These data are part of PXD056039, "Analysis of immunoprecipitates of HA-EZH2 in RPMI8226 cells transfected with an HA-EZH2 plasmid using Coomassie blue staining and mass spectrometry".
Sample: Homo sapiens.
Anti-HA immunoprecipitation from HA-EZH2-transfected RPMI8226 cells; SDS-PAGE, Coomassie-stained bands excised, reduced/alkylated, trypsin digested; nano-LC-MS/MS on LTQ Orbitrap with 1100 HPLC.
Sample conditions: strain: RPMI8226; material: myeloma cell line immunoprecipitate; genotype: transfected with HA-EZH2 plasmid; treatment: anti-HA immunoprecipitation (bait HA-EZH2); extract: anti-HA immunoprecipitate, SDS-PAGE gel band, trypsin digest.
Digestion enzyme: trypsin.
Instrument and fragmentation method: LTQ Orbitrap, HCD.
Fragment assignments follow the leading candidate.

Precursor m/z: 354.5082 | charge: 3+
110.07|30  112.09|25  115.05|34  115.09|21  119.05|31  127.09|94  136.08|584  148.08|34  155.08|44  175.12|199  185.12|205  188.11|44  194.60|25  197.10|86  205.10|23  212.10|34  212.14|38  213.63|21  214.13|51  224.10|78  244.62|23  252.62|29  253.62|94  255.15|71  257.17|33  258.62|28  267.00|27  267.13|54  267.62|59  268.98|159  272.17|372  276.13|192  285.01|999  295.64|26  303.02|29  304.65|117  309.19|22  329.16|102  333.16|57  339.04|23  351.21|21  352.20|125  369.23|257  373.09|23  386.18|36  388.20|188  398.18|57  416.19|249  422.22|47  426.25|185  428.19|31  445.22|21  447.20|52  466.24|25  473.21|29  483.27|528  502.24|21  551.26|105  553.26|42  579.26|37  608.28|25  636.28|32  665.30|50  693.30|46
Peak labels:
136.08,immonium Y
483.27,y5
272.17,y2
369.23,y3
416.19,b4
185.12,y3^2
175.12,y1
388.20,a4
426.25,y4
352.20,y3-NH3
551.26,a5
329.16,b3
127.09,int(GP-CO)
197.10,b2-NH3
255.15,y2-NH3
398.18,b4-H2O
214.13,b2
665.30,a7
693.30,b7
155.08,int(GP)
579.26,b5
212.10,int(GGP)
115.05,int(GG)
636.28,b6
112.09,immonium R-NH3
608.28,a6
466.24,y5-NH3
213.63,y4^2
351.21,y3-H2O
Peptide candidates: {"GRDSYGGPPR": "99%"}
PTMs: none
Molecular formula: C44H68N16O15
Mass error: -2.1 ppm
Share of listed intensity explained: 60%